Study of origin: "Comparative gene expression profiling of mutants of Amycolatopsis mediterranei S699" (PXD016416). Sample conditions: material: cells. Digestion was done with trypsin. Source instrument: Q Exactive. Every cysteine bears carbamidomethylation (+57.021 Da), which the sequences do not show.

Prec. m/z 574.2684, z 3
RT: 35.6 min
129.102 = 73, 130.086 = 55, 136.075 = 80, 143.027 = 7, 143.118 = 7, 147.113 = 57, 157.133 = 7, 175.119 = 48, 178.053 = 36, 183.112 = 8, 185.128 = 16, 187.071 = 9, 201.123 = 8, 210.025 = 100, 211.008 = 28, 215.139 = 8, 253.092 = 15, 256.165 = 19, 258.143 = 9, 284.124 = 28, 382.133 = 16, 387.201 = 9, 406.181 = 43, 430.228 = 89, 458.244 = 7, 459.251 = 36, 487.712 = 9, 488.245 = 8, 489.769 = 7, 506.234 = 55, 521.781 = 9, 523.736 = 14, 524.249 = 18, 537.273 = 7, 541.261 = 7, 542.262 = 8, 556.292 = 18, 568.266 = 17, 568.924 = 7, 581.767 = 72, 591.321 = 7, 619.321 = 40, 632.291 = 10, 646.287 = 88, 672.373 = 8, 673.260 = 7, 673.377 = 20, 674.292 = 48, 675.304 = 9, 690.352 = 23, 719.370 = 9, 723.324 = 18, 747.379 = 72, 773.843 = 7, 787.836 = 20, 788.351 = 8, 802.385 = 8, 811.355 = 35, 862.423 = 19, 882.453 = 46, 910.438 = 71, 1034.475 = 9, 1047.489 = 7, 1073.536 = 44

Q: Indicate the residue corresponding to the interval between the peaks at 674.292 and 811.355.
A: Difference 137.063, in line with histidine (H) (residue mass 137.059).

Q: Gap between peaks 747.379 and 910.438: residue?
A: gap=163.059; residue=tyrosine (Y); residue mass=163.063

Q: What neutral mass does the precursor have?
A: 1719.783 Da, which is the difference m/z − 1.00728 multiplied by 3.

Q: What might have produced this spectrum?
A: REGYIAGYHDEPGEK
Estimated probability: 99%

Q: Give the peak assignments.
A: y1 = 147.113 | y4 = 430.228 | y6 = 674.292 | y7 = 811.355 | y7++ = 406.181 | y8++ = 487.712 | b4 = 506.234 | b5 = 619.321 | b6 = 690.352 | b7 = 747.379 | b8 = 910.438 | b9 = 1047.489 | b9++ = 524.249 | b10++ = 581.767 | b11++ = 646.287 | b13++ = 723.324 | b14++ = 787.836 | y1-H2O = 129.102 | y1-NH3 = 130.086 | y2-H2O = 258.143 | y5-H2O = 541.261 | y14-H2O++ = 773.843 | a5 = 591.321 | precursor-H2O+++ = 568.266 | internal IA-CO = 157.133 | internal IA = 185.128 | internal EG = 187.071 | internal HD = 253.092 | internal EPG = 284.124 | internal HDE = 382.133 | imm. Y = 136.075